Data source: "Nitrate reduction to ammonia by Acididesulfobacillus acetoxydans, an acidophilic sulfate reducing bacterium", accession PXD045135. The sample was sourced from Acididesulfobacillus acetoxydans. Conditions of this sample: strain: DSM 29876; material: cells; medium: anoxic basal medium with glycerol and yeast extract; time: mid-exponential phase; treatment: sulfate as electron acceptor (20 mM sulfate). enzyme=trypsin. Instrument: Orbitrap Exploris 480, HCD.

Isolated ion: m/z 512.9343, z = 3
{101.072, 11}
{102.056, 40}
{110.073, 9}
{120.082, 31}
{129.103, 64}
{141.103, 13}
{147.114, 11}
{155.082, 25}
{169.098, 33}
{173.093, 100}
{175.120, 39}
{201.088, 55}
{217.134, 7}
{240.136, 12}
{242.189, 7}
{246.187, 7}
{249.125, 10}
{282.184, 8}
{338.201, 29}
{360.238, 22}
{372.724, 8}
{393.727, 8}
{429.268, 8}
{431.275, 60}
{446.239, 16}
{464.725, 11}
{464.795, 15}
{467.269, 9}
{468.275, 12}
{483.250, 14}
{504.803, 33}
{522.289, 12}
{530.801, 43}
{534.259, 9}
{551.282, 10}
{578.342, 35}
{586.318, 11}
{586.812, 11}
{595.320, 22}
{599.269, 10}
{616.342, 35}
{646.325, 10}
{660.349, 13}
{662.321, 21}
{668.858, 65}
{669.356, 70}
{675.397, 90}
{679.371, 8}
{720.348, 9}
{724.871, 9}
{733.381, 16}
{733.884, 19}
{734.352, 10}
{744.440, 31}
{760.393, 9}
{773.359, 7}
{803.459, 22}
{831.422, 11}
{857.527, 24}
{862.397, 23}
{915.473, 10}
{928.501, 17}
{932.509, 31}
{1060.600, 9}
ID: AEFEKEQPFAGKR
Confidence: almost certain
Could also be: none in contention
Modifications: none | Elemental formula: C69H105N19O21 | Monoisotopic mass: 1535.7732 Da | Matched intensity: 63% | Backbone bonds with an ion: 11 of 12 | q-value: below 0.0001 | Protein match: Adenosylhomocysteinase (ahcY, A0A8S0W2Z2) | Position in protein: 43-55 | Organism: Acididesulfobacillus acetoxydans | Neutral mass: 1535.781 Da
Ion assignments: {"y1": 175.12, "y3": 360.24, "y4": 431.28, "y5": 578.34, "y6": 675.40, "y6²⁺": 338.20, "y7": 803.46, "y8": 932.51, "y9": 1060.60, "y9²⁺": 530.80, "y10²⁺": 595.32, "y11²⁺": 668.86, "y11³⁺": 446.24, "y12²⁺": 733.38, "b2": 201.09, "b7": 862.40, "y8-NH3": 915.47, "y9-NH3²⁺": 522.29, "y10-H2O²⁺": 586.32, "y10-NH3²⁺": 586.81, "y11-NH3²⁺": 660.35, "y12-NH3²⁺": 724.87, "a2": 173.09, "int EFEK": 534.26, "Imm-Q": 101.07, "Imm-E": 102.06, "Imm-F": 120.08, "y11²⁺ 13C": 669.36, "y12²⁺ 13C": 733.88}